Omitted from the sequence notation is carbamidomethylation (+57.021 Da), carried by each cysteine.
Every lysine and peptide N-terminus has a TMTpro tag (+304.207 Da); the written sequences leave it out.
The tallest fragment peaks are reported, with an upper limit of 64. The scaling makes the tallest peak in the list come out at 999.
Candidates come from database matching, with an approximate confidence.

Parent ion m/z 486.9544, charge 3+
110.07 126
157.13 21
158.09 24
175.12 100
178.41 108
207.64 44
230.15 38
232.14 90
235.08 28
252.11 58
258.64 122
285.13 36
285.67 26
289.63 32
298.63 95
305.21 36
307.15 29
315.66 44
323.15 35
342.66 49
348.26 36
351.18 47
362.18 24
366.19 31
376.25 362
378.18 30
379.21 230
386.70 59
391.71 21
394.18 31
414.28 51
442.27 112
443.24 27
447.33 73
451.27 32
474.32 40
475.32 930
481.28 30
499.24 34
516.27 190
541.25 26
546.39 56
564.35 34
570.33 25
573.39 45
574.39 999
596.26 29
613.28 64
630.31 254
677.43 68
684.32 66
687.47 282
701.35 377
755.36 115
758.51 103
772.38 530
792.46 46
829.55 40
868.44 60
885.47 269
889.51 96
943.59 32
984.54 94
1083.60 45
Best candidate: AVVLAANHFGR, almost certain, 99%
Mods: only the fixed ones
Calculated monoisotopic mass: 1457.8428 Da
Intensity explained: 86%
Cleavages seen: 10 of 10
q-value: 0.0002
Source protein: NAD(P) transhydrogenase, mitochondrial (NNT, Q13423)
Protein positions: 203-213
Organism: Homo sapiens
Stretches of unproven order: none
Peak labels: 110.07 = imm H | 158.09 = y1-17 | 175.12 = y1 | 232.14 = y2 | 252.11 = int(NH) | 258.64 = y4^2 | 285.13 = int(HF) | 305.21 = whole tag | 307.15 = y5-17^2 | 315.66 = y5^2 | 323.15 = int(ANH) | 342.66 = y6-17^2 | 348.26 = a1 | 351.18 = y6^2 | 362.18 = y3-17 | 376.25 = b1 | 378.18 = y7-17^2 | 379.21 = y3 | 386.70 = y7^2 | 394.18 = int(AANH) | 443.24 = y8^2 | 447.33 = a2 | 475.32 = b2 | 481.28 = precursor-17^3 | 499.24 = y4-17 | 516.27 = y4 | 546.39 = a3 | 574.39 = b3 | 613.28 = y5-17 | 630.31 = y5 | 684.32 = y6-17 | 687.47 = b4 | 701.35 = y6 | 755.36 = y7-17 | 758.51 = b5 | 772.38 = y7 | 829.55 = b6 | 868.44 = y8-17 | 885.47 = y8 | 943.59 = b7 | 984.54 = y9 | 1083.60 = y10

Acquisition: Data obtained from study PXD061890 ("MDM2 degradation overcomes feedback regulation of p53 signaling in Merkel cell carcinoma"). Derived from Homo sapiens. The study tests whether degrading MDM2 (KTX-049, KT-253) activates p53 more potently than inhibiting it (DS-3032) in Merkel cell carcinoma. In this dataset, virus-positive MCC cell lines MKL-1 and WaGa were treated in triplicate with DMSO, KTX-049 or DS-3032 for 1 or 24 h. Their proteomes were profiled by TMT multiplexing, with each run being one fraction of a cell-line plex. The digest was prepared with trypsin. Acquisition details: instrument Orbitrap Fusion Lumos, fragmentation HCD.